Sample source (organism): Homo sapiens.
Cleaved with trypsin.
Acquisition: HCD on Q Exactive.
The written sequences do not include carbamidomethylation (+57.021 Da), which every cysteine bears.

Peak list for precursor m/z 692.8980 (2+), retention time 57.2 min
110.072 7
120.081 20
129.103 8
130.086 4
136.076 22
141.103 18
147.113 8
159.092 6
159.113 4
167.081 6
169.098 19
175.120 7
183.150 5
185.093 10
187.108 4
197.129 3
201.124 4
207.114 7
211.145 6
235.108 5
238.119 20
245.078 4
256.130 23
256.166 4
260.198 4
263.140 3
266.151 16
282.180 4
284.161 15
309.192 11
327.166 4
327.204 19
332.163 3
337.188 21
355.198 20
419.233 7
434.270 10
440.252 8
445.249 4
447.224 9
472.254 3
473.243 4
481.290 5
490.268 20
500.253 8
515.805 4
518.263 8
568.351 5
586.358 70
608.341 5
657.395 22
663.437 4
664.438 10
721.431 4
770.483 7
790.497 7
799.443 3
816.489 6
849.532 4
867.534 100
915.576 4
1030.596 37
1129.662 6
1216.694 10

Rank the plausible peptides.
APSVYPLAPGTALK
ID confidence: 99%
Competing matches: -

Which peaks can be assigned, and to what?
ion	m/z
y1-H2O+	129.103
y1-NH3+	130.086
Y immonium	136.076
a2+	141.103
y1+	147.113
internal SV-CO	159.113
internal PS-H2O	167.081
b2+	169.098
internal PL-CO	183.150
internal PS	185.093
internal SV	187.108
internal PL	211.145
b3-H2O+	238.119
b3+	256.130
y2+	260.198
internal VY	263.140
internal PSV-H2O	266.151
internal PLA	282.180
internal PSV	284.161
internal APGT	327.166
a4+	327.204
b4-H2O+	337.188
b4+	355.198
y9++	434.270
internal PGTAL	440.252
internal YPLA	445.249
internal PSVY	447.224
a5+	490.268
b5-H2O+	500.253
y10++	515.805
b5+	518.263
y6-H2O+	568.351
y6+	586.358
y7+	657.395
y8+	770.483
b8+	799.443
y9+	867.534
y10+	1030.596
y11+	1129.662
y12+	1216.694

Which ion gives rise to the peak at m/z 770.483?
The peak at m/z 770.483 belongs to y8+, i.e. the last 8 residues (LAPGTALK), charge 1+.